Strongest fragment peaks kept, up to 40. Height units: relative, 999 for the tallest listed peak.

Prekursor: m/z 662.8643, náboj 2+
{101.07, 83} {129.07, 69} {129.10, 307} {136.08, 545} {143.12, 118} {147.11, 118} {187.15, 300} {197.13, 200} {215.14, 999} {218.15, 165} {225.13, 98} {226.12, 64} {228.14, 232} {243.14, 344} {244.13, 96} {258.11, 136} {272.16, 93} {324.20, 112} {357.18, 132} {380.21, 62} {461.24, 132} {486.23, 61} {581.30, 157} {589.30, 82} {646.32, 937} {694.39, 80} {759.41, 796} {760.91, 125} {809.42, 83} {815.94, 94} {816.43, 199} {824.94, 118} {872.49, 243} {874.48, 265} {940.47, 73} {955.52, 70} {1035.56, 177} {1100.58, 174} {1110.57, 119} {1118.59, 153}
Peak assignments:
y6	809.42
y7	940.47
y9	1110.57
b2	215.14
b3	272.16
b2-H2O	197.13
a2	187.15
imm(Q)	101.07
imm(Y)	136.08
Candidates, best first:
  TLGLMQTLYER (probable)
PTMs: none
Elemental formula: C58H97N15O18S
Precursor mass error: +21.4 ppm
Share of listed intensity explained: 30%
Backbone bonds with an ion: 4 of 10
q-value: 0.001
Neutral mass: 1323.714 Da

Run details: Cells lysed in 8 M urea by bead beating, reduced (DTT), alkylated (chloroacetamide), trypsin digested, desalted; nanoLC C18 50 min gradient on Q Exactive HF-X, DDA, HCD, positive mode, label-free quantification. Sample conditions: material: bacterial cells; medium: meat simulation medium; time: exponential growth phase. The protein sample was treated with trypsin for digestion. Tandem mass spectra were obtained on Q Exactive HF-X by means of HCD fragmentation.